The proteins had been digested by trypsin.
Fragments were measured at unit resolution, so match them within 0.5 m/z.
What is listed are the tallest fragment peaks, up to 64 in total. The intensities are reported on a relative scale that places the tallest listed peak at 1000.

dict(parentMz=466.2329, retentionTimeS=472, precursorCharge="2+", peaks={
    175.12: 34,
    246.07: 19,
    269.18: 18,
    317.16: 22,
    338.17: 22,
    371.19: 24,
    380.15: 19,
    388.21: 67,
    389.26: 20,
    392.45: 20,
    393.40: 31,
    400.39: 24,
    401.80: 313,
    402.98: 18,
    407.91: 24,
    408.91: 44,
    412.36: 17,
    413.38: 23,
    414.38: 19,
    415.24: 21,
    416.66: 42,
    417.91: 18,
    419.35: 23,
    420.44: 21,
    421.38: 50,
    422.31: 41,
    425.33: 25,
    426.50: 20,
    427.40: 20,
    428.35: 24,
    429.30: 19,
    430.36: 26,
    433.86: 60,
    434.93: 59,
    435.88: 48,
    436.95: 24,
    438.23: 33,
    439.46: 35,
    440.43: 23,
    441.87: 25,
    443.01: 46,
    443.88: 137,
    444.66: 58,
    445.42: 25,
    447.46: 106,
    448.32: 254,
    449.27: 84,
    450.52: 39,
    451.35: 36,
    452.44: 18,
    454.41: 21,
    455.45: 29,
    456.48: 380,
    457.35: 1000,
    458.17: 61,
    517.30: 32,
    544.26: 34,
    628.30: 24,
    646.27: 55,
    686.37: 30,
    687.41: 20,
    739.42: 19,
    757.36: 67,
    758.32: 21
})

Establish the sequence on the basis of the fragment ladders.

At charge 2+, a precursor m/z of 466.2329 gives a neutral mass of 930.451 Da.

y ladder, read from the C-terminal end, beginning with water plus a proton (19.018):
y1 175.12: +156.10 = R
y3 317.16: +142.04 = maybe A + A
y4 388.21: +71.05 = A
y5 517.30: +129.09 = E
y6 646.27: +128.97 = E
The whole peptide (MH+) lies 285.19 above the last y ion, matching possibly E + R, or V + W

b ions in order from the N-terminus, measured from a proton (1.007):
b? 415.24: +414.23 = an unresolved gap
b? 544.26: +129.02 = E
b? 686.37: +142.11 = maybe A + A
b? 757.36: +70.99 = A
Spacing between the final b ion and MH+ minus water: 156.09 = R

The complement of y 317.16 lies 71.06 from b 686.37: A

Sequence with mass gaps: {285.19}EEAAAR.

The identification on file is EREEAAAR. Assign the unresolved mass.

Gap 285.19 -> ER (285.144)
Total: 930.452 Da calculated, 930.451 Da from the precursor.

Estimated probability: 99%
Marked peaks:
- 175.12: y1
- 317.16: y3
- 371.19: y4-NH3
- 388.21: y4
- 389.26: y4 isotope
- 401.80: y7++
- 415.24: b3
- 457.35: precursor-H2O++
- 517.30: y5
- 544.26: b4
- 628.30: y6-H2O
- 646.27: y6
- 686.37: b6
- 757.36: b7
- 758.32: b7 isotope